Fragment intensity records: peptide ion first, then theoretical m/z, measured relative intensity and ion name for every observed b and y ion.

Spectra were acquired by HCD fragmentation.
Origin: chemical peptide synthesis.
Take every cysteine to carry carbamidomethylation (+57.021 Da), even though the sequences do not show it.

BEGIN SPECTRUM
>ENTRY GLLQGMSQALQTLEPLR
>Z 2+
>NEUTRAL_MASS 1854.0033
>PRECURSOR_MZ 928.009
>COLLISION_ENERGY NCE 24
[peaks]
171.113 ... 9% b2
175.119 ... 7% y1
284.197 ... 21% b3
385.256 ... 100% y3
412.255 ... 6% b4
469.277 ... 5% b5
514.298 ... 52% y4
600.317 ... 12% b6
627.382 ... 15% y5
728.430 ... 43% y6
786.414 ... 36% y14++
815.408 ... 7% b8
842.956 ... 27% y15++
856.489 ... 46% y7
886.445 ... 18% b9
969.573 ... 41% y8
999.529 ... 15% b10
1040.610 ... 36% y9
1127.588 ... 12% b11
1168.668 ... 25% y10
1228.635 ... 5% b12
1255.700 ... 74% y11
1341.719 ... 10% b13
1386.741 ... 10% y12
1443.762 ... 75% y13
1470.762 ... 18% b14
1571.821 ... 13% y14
END SPECTRUM

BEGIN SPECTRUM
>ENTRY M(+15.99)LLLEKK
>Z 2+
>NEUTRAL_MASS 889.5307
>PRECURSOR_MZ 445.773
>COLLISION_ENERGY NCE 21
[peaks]
147.113 ... 24% y1
261.127 ... 48% b2
275.208 ... 62% y2
315.713 ... 2% y5++
374.211 ... 42% b3
404.250 ... 26% y3
487.295 ... 12% b4
517.334 ... 51% y4
616.337 ... 34% b5
630.419 ... 100% y5
743.503 ... 14% y6
744.432 ... 3% b6
END SPECTRUM

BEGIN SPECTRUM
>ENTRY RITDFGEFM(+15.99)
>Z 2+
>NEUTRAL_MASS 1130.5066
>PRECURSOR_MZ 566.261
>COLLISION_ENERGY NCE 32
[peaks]
166.053 ... 89% y1
270.192 ... 2% b2
313.122 ... 47% y2
371.240 ... 3% b3
486.267 ... 34% b4
633.336 ... 15% b5
690.357 ... 19% b6
819.400 ... 100% b7
966.468 ... 27% b8
END SPECTRUM

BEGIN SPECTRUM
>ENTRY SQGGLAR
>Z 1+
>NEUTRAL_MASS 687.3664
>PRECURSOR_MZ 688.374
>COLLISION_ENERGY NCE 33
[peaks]
175.119 ... 100% y1
216.098 ... 23% b2
246.156 ... 9% y2
273.119 ... 11% b3
330.141 ... 25% b4
443.225 ... 23% b5
473.283 ... 12% y5
END SPECTRUM

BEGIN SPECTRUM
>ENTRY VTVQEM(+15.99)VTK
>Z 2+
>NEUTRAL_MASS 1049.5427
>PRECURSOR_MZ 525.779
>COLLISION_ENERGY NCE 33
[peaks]
147.113 ... 20% y1
201.123 ... 76% b2
248.160 ... 25% y2
312.157 ... 3% y5++
347.229 ... 13% y3
376.186 ... 7% y6++
425.721 ... 8% y7++
476.244 ... 2% y8++
494.264 ... 25% y4
623.307 ... 47% y5
704.328 ... 4% b6
751.365 ... 100% y6
850.434 ... 90% y7
951.482 ... 44% y8
END SPECTRUM

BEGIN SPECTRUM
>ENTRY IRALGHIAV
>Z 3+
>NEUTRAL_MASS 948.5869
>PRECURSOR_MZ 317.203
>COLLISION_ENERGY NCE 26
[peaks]
118.086 ... 14% y1
189.123 ... 3% y2
270.192 ... 6% b2
324.701 ... 100% b6++
341.230 ... 8% b3
381.243 ... 17% b7++
416.761 ... 10% b8++
418.759 ... 2% y8++
454.314 ... 1% b4
496.288 ... 4% y5
511.335 ... 26% b5
648.394 ... 88% b6
END SPECTRUM